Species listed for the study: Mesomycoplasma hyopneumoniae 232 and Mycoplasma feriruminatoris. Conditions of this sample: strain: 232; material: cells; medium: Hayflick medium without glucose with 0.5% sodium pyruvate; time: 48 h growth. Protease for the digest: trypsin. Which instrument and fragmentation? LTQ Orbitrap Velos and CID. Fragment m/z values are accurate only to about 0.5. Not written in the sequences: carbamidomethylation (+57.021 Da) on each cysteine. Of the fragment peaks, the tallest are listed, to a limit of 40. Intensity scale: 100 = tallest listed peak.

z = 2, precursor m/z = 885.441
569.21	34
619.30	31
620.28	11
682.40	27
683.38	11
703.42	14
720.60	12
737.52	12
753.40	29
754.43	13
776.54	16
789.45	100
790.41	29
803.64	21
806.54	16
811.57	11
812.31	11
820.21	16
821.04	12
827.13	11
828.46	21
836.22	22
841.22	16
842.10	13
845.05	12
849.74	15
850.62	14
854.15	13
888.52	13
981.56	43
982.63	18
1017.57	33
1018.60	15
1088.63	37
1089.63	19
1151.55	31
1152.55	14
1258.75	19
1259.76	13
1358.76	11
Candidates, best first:
1. (-17.03)-QANSQGLAEVGIELDSR [confident]
Modifications: cyclisation to pyroglutamate on the N-terminus
Chemical formula: C73H120N22O29
Theoretical neutral mass: 1768.8592 Da
Share of listed intensity explained: 66%
Bonds covered: 8 of 16
Source protein: Dihydrolipoyl dehydrogenase (pdhD, Q600F1)
Location: 424-440
Measured neutral mass: 1768.867 Da
Order not fixed by the main ion series: Q1-N3, S4-Q5, G11-I12, E13-R17
Peak identities:
- b6, 569.21
- y5, 619.30
- y5 M+1, 620.28
- b7, 682.40
- b7 M+1, 683.38
- y14²⁺, 737.52
- b8, 753.40
- b8 M+1, 754.43
- y7, 789.45
- y7 M+1, 790.41
- y8, 888.52
- b10, 981.56
- b10 M+1, 982.63
- y9, 1017.57
- y9 M+1, 1018.60
- y10, 1088.63
- y10 M+1, 1089.63
- b12, 1151.55
- b12 M+1, 1152.55
- y12, 1258.75
- y12 M+1, 1259.76